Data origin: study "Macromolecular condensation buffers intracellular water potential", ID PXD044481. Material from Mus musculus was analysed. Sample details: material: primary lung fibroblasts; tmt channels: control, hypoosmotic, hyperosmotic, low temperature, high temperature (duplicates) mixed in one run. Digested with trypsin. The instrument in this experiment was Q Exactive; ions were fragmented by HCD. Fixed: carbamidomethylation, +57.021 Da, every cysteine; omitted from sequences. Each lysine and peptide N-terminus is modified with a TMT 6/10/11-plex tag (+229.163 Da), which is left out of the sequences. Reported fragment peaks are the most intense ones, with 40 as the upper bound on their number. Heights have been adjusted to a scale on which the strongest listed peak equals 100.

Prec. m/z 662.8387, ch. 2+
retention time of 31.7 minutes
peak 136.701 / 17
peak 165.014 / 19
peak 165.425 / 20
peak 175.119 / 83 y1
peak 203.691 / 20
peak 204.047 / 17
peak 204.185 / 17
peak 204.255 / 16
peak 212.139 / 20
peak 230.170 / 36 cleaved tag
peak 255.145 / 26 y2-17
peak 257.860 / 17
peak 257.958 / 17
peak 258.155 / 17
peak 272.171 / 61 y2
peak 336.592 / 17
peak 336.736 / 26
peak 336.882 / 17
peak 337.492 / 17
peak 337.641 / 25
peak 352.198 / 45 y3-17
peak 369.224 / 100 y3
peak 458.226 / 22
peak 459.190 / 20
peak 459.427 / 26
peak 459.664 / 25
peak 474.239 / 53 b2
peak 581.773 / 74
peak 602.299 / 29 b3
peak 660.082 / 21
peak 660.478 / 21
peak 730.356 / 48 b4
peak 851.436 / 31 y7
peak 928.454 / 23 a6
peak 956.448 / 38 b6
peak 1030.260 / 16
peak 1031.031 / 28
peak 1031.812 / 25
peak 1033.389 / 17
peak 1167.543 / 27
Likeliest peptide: EDQQPEPPR
P(correct): 0.99
Alternatives: nothing close
Modifications: only the fixed ones | Elemental formula: C53[13C]4H90N15[15N]O20 | Error: +0.5 ppm | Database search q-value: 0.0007 | Protein: LRRN4 C-terminal-like protein (Lrrn4cl, Q3TYX2) | Measured neutral mass: 1323.663 Da | Order taken from the database: E1-D2, P5-E6